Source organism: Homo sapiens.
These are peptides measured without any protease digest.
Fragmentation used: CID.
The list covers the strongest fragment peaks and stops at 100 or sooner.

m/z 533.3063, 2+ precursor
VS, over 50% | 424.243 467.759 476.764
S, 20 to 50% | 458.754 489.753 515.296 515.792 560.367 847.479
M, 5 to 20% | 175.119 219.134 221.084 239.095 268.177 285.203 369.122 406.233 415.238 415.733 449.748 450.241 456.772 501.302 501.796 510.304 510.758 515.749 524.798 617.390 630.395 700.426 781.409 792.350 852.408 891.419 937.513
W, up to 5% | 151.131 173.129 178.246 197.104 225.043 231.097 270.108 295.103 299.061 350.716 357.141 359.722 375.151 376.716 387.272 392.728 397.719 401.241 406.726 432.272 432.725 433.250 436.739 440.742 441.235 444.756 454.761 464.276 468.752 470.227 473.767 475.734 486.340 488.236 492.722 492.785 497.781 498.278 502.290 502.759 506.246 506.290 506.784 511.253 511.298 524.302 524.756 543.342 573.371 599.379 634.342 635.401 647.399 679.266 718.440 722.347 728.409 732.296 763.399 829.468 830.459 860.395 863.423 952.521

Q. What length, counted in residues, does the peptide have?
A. Number of residues: 9.

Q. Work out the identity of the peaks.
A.
467.759	b8^2
424.243	b7^2
560.367	b4
458.754	b8-H2O^2
847.479	b7
524.798	precursor-NH3^2
700.426	b6-H2O
781.409	y7
415.733	b7-NH3^2
219.134	y2
268.177	b2-NH3
285.203	b2
617.390	b5
937.513	y8
718.440	b6
543.342	b4-NH3
524.302	precursor-H2O^2
599.379	b5-H2O
488.236	y5-H2O
634.342	y6
375.151	internal GTES
830.459	b7-NH3
350.716	b6-H2O^2
359.722	b6^2
432.272	b3
829.468	b7-H2O
506.246	y5
763.399	y7-H2O
231.097	internal TE

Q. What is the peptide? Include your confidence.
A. KRFKGTESI
Match confidence: confident

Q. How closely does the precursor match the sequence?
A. Error in ppm: +0.2 (calculated m/z 533.3062).